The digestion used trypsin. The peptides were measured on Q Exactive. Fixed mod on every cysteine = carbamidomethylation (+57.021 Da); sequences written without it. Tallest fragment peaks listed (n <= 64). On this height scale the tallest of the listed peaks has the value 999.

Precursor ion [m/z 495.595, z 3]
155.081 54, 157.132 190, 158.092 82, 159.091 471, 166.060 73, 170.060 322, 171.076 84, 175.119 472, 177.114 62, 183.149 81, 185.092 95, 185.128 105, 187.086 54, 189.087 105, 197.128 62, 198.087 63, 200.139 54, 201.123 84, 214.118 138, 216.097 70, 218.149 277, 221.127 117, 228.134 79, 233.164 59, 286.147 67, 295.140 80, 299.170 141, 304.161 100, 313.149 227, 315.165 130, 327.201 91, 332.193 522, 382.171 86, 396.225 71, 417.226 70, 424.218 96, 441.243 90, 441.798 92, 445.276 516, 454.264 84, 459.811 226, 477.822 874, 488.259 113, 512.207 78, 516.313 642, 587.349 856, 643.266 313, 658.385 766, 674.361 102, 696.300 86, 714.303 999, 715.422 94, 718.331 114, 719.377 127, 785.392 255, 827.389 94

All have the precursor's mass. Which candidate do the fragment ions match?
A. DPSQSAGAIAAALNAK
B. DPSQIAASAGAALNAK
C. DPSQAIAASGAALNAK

A
b and y ion matches: 9 for A, 6 for B and 5 for C.

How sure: secure, 99%
Peak assignments:
157.132,AI-CO internal
185.092,a2
185.128,AI internal
198.087,SQ-H2O internal
200.139,y2-H2O
201.123,y2-NH3
214.118,AAA internal
216.097,SQ internal
218.149,y2
228.134,LN internal
295.140,PSQ-H2O internal
299.170,ALN internal
313.149,PSQ internal
315.165,y3-NH3
327.201,AIAA internal
332.193,y3
445.276,y4
516.313,y5
587.349,y6
643.266,b7
658.385,y7
714.303,b8
827.389,b9